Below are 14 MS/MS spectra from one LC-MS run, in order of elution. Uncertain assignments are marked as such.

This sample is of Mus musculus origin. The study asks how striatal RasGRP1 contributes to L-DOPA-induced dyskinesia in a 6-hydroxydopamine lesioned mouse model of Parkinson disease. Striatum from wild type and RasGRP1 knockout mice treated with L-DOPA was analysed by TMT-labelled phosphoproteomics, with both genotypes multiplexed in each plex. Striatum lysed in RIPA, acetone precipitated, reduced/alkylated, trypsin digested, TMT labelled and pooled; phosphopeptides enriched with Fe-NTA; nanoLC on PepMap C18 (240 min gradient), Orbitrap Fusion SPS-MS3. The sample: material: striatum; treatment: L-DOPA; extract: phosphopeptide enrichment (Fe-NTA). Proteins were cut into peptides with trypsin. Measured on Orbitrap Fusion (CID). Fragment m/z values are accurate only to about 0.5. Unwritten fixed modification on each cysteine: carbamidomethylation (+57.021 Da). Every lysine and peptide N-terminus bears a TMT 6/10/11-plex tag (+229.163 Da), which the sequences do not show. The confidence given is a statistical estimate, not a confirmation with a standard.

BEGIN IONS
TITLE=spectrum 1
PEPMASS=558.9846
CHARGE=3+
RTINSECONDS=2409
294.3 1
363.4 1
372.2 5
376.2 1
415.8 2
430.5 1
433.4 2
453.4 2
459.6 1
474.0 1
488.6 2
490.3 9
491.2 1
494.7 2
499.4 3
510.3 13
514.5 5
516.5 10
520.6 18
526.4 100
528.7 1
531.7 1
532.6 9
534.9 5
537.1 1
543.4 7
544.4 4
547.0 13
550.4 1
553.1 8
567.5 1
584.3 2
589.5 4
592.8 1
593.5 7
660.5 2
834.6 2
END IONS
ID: KSS[Phospho]SSAVGGK (leaning, 65%); else KS[Phospho]SSSAVGGK (doubtful, 30%)
Localization is not certain.
From protein: MAP/microtubule affinity-regulating kinase 3 (Mark3, Q03141)
Location: 454-463
Assignments (first sequence): [(490.3, "y3"), (589.5, "y4"), (660.5, "y5"), (834.6, "y7"), (593.5, "b7²⁺"), (499.4, "b5-H2O²⁺"), (534.9, "b6-H2O²⁺"), (526.4, "parent-H3PO4³⁺"), (553.1, "parent-H2O³⁺"), (491.2, "y3+i")]

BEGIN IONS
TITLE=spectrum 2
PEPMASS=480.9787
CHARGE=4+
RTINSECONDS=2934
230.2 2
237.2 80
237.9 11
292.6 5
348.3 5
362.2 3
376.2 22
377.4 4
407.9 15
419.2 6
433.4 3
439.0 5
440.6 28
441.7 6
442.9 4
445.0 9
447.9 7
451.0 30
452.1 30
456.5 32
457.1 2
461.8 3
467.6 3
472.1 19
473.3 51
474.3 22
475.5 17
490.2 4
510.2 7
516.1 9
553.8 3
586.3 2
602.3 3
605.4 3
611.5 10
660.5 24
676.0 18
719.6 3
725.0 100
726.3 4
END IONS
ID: MHDSHLS[Phospho]SDEPK (tentative, 60%); else MHDSHLSS[Phospho]DEPK (doubtful, 25%); else MHDS[Phospho]HLSSDEPK (doubtful, 10%)
Localization is not certain.
From protein: Excitatory amino acid transporter 2 (Slc1a2, P43006)
Location: 18-29
Assignments (first sequence): [(376.2, "y1"), (473.3, "y2"), (237.2, "y2²⁺"), (660.5, "b9²⁺"), (440.6, "b9³⁺"), (725.0, "b10²⁺"), (516.1, "b11³⁺"), (553.8, "b8-H3PO4²⁺"), (676.0, "b10-H3PO4²⁺"), (407.9, "y8³⁺ or b9-H3PO4³⁺"), (611.5, "y8²⁺ or b9-H3PO4²⁺"), (456.5, "parent-H3PO4⁴⁺"), (377.4, "y1+i"), (474.3, "y2+i")]

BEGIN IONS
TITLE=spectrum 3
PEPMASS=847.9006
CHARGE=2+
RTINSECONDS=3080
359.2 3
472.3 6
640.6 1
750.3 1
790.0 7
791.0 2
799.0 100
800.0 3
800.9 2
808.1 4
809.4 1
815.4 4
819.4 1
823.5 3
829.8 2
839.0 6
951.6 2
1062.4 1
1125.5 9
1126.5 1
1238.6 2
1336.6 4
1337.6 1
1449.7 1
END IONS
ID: EPAISSQNS[Phospho]PEAR (tentative, 45%); else EPAISS[Phospho]QNSPEAR (doubtful, 25%); else EPAIS[Phospho]SQNSPEAR (doubtful, 15%)
Localization is not certain.
From protein: Transcription elongation factor A protein 1 (Tcea1, P10711)
Location: 92-104
Assignments (first sequence): [(472.3, "y4"), (1336.6, "y12"), (359.2, "b1"), (1449.7, "b11"), (1238.6, "y12-H3PO4"), (1125.5, "b9-H3PO4"), (799.0, "parent-H3PO4²⁺"), (839.0, "parent-H2O²⁺"), (1126.5, "b9-H3PO4+i"), (1337.6, "y12+i")]

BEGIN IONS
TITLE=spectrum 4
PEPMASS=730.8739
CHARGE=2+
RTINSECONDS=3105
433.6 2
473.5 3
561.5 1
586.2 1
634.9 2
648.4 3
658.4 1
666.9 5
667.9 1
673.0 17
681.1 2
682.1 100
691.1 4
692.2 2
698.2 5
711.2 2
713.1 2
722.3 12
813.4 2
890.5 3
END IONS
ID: S[Phospho]SSLESQGK (doubtful, 35%); else SSS[Phospho]LESQGK (doubtful, 35%); else SS[Phospho]SLESQGK (doubtful, 25%)
Localization is not certain.
From protein: FERM domain-containing protein 4A (Frmd4a, Q8BIE6)
Location: 694-702
Assignments (first sequence): [(648.4, "y4"), (890.5, "y6"), (813.4, "b5"), (473.5, "b3-H3PO4"), (586.2, "b4-H3PO4"), (682.1, "parent-H3PO4²⁺")]

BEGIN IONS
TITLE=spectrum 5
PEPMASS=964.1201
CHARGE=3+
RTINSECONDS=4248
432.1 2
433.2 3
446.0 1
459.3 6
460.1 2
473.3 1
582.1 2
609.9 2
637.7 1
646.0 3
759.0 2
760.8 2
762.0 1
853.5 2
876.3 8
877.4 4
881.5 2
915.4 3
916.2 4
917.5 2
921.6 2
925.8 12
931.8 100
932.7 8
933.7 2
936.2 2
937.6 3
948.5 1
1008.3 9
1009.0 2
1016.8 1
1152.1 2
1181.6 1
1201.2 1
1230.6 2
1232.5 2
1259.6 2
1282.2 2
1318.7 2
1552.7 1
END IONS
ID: SDAEEDGVT[Phospho]GSQDEEDSKPK (tentative, 45%); else SDAEEDGVTGS[Phospho]QDEEDSKPK (tentative, 45%)
Localization is not certain.
From protein: Calnexin (Canx, P35564)
Location: 553-572
Assignments (first sequence): [(917.5, "y4"), (459.3, "y4²⁺"), (646.0, "y7²⁺"), (1008.3, "y14²⁺"), (876.3, "b6"), (915.4, "b7-H2O"), (931.8, "parent-H3PO4³⁺"), (877.4, "b6+i")]

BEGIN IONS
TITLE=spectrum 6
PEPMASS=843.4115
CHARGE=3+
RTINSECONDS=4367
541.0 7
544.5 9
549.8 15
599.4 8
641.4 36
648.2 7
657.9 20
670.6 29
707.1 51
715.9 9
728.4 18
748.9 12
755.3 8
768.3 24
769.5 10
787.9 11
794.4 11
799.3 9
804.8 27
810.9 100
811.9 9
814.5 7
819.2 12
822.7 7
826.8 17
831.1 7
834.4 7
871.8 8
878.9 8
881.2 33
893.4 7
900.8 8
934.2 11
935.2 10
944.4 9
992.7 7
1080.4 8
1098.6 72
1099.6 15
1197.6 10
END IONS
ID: RS[Phospho]SQPS[Phospho]PTTVPASDSPPAK (tentative, 45%); else RSS[Phospho]QPS[Phospho]PTTVPASDSPPAK (doubtful, 30%)
Localization is not certain.
Assignments (first sequence): [(544.5, "y3"), (641.4, "y4"), (728.4, "y5"), (1098.6, "y9"), (549.8, "y9²⁺"), (1197.6, "y10"), (599.4, "y10²⁺"), (748.9, "y13²⁺"), (881.2, "y15²⁺"), (768.3, "b4"), (900.8, "b14²⁺"), (541.0, "y9-H2O²⁺"), (707.1, "b10-H2O²⁺"), (755.3, "b11-H2O²⁺"), (794.4, "b13-H3PO4²⁺"), (834.4, "b13-H2O²⁺"), (715.9, "b10²⁺ or b11-H3PO4²⁺"), (810.9, "parent-H3PO4³⁺"), (769.5, "b4+i"), (1099.6, "y9+i")]

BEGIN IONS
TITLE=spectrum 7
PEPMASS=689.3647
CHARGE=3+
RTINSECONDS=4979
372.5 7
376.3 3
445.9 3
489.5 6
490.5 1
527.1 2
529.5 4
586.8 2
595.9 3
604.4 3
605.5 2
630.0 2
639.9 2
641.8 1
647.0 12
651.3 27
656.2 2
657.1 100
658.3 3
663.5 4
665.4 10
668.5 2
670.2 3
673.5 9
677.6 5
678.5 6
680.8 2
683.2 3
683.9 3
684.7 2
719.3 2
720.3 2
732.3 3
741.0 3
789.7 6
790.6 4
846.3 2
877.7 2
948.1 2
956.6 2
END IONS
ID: KSS[Phospho]FSNSADDIK (tentative, 40%); else KS[Phospho]SFSNSADDIK (tentative, 40%); else KSSFS[Phospho]NSADDIK (doubtful, 10%); else KSSFSNS[Phospho]ADDIK (doubtful, 10%)
Localization is not certain.
From protein: Chromobox protein homolog 5 (Cbx5, Q61686)
Location: 91-102
Assignments (first sequence): [(376.3, "y1"), (604.4, "y3"), (719.3, "y4"), (877.7, "y6"), (372.5, "b3-H3PO4²⁺"), (445.9, "b4-H3PO4²⁺"), (665.4, "b8-H2O²⁺"), (683.2, "b9-H3PO4²⁺"), (657.1, "parent-H3PO4³⁺")]

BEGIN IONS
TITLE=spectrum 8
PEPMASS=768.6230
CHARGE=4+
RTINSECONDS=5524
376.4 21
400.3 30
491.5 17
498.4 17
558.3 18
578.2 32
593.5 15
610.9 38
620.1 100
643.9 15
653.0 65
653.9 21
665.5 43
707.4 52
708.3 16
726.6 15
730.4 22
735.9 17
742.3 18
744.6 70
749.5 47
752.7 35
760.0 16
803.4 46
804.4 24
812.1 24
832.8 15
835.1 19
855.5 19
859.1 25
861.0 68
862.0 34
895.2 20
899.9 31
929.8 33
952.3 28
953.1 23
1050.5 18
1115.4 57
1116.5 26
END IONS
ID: TS[Phospho]PTSGEGTRPGGIIHVYGDDSSDK (leaning, 70%); else T[Phospho]SPTSGEGTRPGGIIHVYGDDSSDK (doubtful, 15%); else TSPTS[Phospho]GEGTRPGGIIHVYGDDSSDK (doubtful, 5%)
Localization is not certain.
Assignments (first sequence): [(376.4, "y1"), (578.2, "y3"), (665.5, "y4"), (952.3, "y7"), (1115.4, "y8"), (558.3, "y8²⁺"), (859.1, "y23³⁺"), (861.0, "b15²⁺"), (620.1, "b16³⁺"), (653.0, "b17³⁺"), (707.4, "b18³⁺"), (726.6, "b19³⁺"), (803.4, "b21³⁺"), (400.3, "b2-H3PO4"), (742.3, "b6-H3PO4"), (593.5, "b10-H3PO4²⁺"), (812.1, "b15-H3PO4²⁺"), (895.2, "y15²⁺ or y6"), (929.8, "b16²⁺ or b17-H3PO4²⁺"), (744.6, "parent-H3PO4⁴⁺")]

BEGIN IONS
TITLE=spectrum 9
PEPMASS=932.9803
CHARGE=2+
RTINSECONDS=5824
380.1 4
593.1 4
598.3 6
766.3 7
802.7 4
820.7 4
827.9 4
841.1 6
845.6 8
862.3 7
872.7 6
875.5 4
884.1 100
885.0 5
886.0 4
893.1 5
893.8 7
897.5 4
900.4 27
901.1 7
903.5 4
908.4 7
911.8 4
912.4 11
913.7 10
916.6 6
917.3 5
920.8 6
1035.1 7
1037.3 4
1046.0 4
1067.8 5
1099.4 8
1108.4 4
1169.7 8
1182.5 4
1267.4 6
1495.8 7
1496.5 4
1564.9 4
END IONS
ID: APSLPAPPPSGAPGS[Phospho]PR (fairly confident, 85%)
Calculated monoisotopic mass: 1863.9447 Da
Share of listed intensity explained: 47%
From protein: Ankyrin repeat domain 34A (Ankrd34a, B2RW11)
Location: 446-462
Assignments: [(593.1, "y5"), (1099.4, "y11"), (1267.4, "y13"), (1564.9, "y16"), (598.3, "b4"), (766.3, "b6"), (1169.7, "y13-H3PO4"), (380.1, "b2-H2O"), (845.6, "b7-H2O"), (1495.8, "b15-H3PO4"), (884.1, "parent-H3PO4²⁺")]

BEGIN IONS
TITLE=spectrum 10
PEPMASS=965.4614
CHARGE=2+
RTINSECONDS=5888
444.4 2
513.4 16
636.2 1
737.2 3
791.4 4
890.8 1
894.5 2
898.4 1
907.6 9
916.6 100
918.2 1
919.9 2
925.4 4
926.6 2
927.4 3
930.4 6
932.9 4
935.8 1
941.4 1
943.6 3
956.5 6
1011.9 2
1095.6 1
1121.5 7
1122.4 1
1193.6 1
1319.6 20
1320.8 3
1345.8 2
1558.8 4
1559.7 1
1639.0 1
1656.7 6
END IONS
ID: TLS[Phospho]PTPSAEGYQDVR (fairly confident, 90%)
Calculated monoisotopic mass: 1928.9084 Da
Share of listed intensity explained: 77%
From protein: Actin-binding LIM protein 1 (Ablim1, Q8K4G5)
Location: 473-487
Assignments: [(737.2, "y6"), (1121.5, "y10"), (1319.6, "y12"), (1193.6, "b9"), (1656.7, "b13"), (513.4, "b3-H3PO4"), (791.4, "b5-H2O"), (1095.6, "b9-H3PO4"), (1558.8, "b13-H3PO4"), (916.6, "parent-H3PO4²⁺"), (956.5, "parent-H2O²⁺"), (1122.4, "y10+i"), (1559.7, "b13-H3PO4+i")]

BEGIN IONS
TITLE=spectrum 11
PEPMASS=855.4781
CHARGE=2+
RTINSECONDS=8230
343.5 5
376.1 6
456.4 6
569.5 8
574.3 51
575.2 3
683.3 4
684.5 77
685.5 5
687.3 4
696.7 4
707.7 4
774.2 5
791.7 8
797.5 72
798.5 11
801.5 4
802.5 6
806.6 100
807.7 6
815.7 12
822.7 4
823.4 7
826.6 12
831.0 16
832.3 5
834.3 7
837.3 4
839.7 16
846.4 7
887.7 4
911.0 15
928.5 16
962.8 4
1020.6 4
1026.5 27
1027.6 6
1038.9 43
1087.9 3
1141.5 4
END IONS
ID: LLLDPSST[Phospho]PTK (tentative, 60%); else LLLDPSS[Phospho]TPTK (doubtful, 25%); else LLLDPS[Phospho]STPTK (doubtful, 10%)
Localization is not certain.
From protein: Ragulator complex protein LAMTOR1 (Lamtor1, Q9CQ22)
Location: 21-31
Assignments (first sequence): [(574.3, "y3"), (1026.5, "y7"), (1141.5, "y8"), (343.5, "b1"), (456.4, "b2"), (569.5, "b3"), (684.5, "b4"), (928.5, "y7-H3PO4"), (1038.9, "b8-H3PO4"), (806.6, "parent-H3PO4²⁺"), (575.2, "y3+i"), (685.5, "b4+i"), (1027.6, "y7+i")]

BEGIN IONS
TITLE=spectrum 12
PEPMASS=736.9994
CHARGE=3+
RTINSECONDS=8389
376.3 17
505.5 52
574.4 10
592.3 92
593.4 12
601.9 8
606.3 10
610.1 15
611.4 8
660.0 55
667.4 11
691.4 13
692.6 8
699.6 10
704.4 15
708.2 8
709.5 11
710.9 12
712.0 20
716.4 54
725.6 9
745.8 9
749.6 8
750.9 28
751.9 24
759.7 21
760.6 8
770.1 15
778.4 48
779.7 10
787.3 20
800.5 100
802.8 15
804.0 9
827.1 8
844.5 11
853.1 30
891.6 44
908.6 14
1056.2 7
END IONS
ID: DSSTS[Phospho]PGDYVLSVSENSR (tentative, 40%); else DSS[Phospho]TSPGDYVLSVSENSR (doubtful, 20%); else DS[Phospho]STSPGDYVLSVSENSR (doubtful, 20%); else DSST[Phospho]SPGDYVLSVSENSR (doubtful, 5%)
Localization is not certain.
From protein: Adapter molecule crk (Crk, Q64010)
Location: 39-56
Assignments (first sequence): [(376.3, "y3"), (505.5, "y4"), (592.3, "y5"), (691.4, "y6"), (778.4, "y7"), (891.6, "y8"), (712.0, "y13²⁺"), (787.3, "b5"), (660.0, "b10²⁺"), (716.4, "b11²⁺"), (853.1, "b14²⁺"), (574.4, "y5-H2O"), (667.4, "b11-H3PO4²⁺"), (710.9, "b12-H3PO4²⁺"), (750.9, "b12-H2O²⁺"), (800.5, "b13-H2O²⁺"), (908.6, "b15-H2O²⁺"), (704.4, "parent-H3PO4³⁺"), (593.4, "y5+i"), (692.6, "y6+i")]

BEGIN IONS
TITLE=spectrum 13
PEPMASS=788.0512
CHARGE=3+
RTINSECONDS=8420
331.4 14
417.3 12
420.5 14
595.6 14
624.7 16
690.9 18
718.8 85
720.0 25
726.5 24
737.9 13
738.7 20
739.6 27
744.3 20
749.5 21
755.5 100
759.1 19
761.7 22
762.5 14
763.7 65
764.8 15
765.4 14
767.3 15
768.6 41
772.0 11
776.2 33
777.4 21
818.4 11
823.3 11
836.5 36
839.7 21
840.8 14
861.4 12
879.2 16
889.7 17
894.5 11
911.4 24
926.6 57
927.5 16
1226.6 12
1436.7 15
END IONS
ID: TPPSNLSPIEDAS[Phospho]PTEELR (fairly confident, 90%)
Calculated monoisotopic mass: 2361.1304 Da
Share of listed intensity explained: 43%
Assignments: [(417.3, "y3"), (911.4, "y7"), (1226.6, "y10"), (1436.7, "y12"), (718.8, "y12²⁺"), (762.5, "y13²⁺"), (331.4, "b1"), (926.6, "b7"), (690.9, "b11²⁺"), (894.5, "y7-NH3"), (624.7, "b10-H2O²⁺"), (726.5, "b5 or b12²⁺"), (755.5, "parent-H3PO4³⁺"), (927.5, "b7+i")]

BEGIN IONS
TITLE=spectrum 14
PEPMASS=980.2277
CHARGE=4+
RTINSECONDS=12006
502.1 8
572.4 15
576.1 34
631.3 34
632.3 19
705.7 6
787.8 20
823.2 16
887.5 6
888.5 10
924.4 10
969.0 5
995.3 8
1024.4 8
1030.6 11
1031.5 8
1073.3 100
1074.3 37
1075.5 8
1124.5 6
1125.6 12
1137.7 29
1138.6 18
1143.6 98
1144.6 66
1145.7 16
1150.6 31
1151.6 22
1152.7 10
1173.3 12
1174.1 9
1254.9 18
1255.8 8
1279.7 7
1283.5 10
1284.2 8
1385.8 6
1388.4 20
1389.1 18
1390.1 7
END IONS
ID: EGSLGDELLPLGYAEPEPQEGASAGAPS[Phospho]PTLELASR (tentative, 50%); else EGSLGDELLPLGYAEPEPQEGASAGAPSPTLELAS[Phospho]R (doubtful, 30%); else EGSLGDELLPLGYAEPEPQEGASAGAPSPT[Phospho]LELASR (doubtful, 10%)
Localization is not certain.
From protein: BTB/POZ domain-containing protein KCTD12 (Kctd12, Q6WVG3)
Location: 151-186
Assignments (first sequence): [(1150.6, "y10"), (576.1, "y10²⁺"), (1073.3, "y21²⁺"), (1137.7, "y22²⁺"), (1173.3, "y23²⁺"), (1254.9, "y24²⁺"), (1283.5, "y25²⁺"), (1388.4, "y27²⁺"), (1030.6, "b8"), (1143.6, "b9"), (572.4, "b9²⁺"), (823.2, "b14²⁺"), (887.5, "b15²⁺"), (1124.5, "y23-H3PO4²⁺"), (1125.6, "b9-H2O"), (1031.5, "b8+i"), (1144.6, "b9+i"), (1151.6, "y10+i")]